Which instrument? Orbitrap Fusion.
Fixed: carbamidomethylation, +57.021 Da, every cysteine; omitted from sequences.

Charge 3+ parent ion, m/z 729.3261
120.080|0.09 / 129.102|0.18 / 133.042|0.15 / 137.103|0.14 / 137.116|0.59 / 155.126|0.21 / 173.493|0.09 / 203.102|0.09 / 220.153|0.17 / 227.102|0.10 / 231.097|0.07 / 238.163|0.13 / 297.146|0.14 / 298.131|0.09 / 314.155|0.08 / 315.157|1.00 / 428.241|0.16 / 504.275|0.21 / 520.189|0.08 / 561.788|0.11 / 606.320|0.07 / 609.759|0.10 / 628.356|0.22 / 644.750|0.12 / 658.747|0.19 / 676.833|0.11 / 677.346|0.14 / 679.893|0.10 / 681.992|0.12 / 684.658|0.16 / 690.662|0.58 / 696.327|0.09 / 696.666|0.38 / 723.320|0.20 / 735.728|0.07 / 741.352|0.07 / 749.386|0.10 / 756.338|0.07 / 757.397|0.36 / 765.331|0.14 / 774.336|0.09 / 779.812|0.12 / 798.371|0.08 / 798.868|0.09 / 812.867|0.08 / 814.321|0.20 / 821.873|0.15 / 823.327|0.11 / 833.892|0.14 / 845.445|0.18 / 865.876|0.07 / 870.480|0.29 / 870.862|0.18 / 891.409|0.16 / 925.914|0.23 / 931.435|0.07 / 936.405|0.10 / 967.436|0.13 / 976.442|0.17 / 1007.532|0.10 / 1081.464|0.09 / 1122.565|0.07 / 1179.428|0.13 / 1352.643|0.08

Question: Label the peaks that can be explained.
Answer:
133.042 imm(C(cam))
137.116 y1-H2O
155.126 y1
203.102 int(ET-CO)
220.153 b2-H2O
231.097 int(ET)
238.163 b2
297.146 y2-H2O
298.131 y2-NH3
315.157 y2
428.241 y3
504.275 y8^2
520.189 b4
561.788 y9^2
609.759 b11-H3PO4^2
628.356 y5
658.747 b11^2
676.833 y11^2
677.346 y11^2 isotope
696.666 parent-H3PO4^3
723.320 parent-H2O^3
741.352 y12^2
757.397 y6
774.336 b14-H3PO4^2
779.812 b13^2
798.371 y13^2
798.868 y13^2 isotope
814.321 b14-H2O^2
823.327 b14^2
833.892 y14^2
870.480 y7
870.862 b15-H2O^2
891.409 y15^2
925.914 y16-H3PO4^2
936.405 b16^2
967.436 b17-H3PO4^2
976.442 y17-H3PO4^2
1007.532 y8
1122.565 y9
1179.428 b10
1352.643 y11

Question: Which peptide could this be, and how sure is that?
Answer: K[+8.0142]TS[+79.9663]DANETEDHLESLICK[+8.0142] (firm)

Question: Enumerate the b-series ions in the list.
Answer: b2, b4, b10, b11, b13, b14 and b16.

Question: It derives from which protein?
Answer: Nuclear cap-binding protein subunit 1 (NCBP1, Q09161), residues 20 to 37.

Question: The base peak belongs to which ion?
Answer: The annotation at m/z 315.157 is y2, which stands for the last 2 residues (CK), charge 1+.

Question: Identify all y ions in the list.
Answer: y1, y2, y3, y5, y6, y7, y8, y9, y11, y12, y13, y14 and y15.